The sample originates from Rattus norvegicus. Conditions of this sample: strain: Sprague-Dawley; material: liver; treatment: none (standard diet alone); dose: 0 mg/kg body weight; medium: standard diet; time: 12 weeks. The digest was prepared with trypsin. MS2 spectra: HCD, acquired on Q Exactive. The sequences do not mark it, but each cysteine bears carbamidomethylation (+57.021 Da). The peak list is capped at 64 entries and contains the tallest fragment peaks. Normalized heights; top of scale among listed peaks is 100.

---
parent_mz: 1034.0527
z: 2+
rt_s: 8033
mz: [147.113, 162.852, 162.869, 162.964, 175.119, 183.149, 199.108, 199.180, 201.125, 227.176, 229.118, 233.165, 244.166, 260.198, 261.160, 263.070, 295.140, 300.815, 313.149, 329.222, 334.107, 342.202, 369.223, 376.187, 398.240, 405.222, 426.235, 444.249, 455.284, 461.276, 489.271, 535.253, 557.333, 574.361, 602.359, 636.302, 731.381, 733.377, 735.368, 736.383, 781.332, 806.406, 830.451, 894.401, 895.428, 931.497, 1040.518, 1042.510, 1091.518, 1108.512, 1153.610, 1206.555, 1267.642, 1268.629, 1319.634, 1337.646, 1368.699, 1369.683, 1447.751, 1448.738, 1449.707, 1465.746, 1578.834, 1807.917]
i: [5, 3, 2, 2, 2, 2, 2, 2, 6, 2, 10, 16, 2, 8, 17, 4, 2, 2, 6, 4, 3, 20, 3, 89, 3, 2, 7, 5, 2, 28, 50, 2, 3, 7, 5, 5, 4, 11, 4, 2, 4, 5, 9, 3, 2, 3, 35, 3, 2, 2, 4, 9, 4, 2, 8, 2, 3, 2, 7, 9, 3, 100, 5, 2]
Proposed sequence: FIDLIPTNLPHAVTCDIK
Probability correct: 0.99
Chemical formula: C94H151N23O27S
Error: +1.8 ppm
Intensity explained: 83%
Bond coverage: 14 of 17
Observed mass: 2066.091 Da
Order taken from the database: F1-I2, P10-H11, C15-D16
Annotated peaks: 147.113 y1, 199.108 internal PT, 199.180 internal LI-28, 201.125 internal VT, 227.176 internal LI, 229.118 internal ID, 233.165 a2, 260.198 y2, 261.160 b2, 295.140 internal PTN-18, 313.149 internal PTN, 342.202 internal IDL, 376.187 b3, 405.222 internal PHAV, 426.235 internal IPTN, 455.284 internal IDLI, 461.276 a4, 489.271 b4, 535.253 y4, 574.361 a5, 602.359 b5, 636.302 y5, 733.377 y13^2, 735.368 y6, 806.406 y7, 1040.518 y9, 1153.610 y10, 1267.642 y11, 1368.699 y12, 1447.751 y13-18, 1448.738 y13-17, 1465.746 y13, 1578.834 y14, 1807.917 b16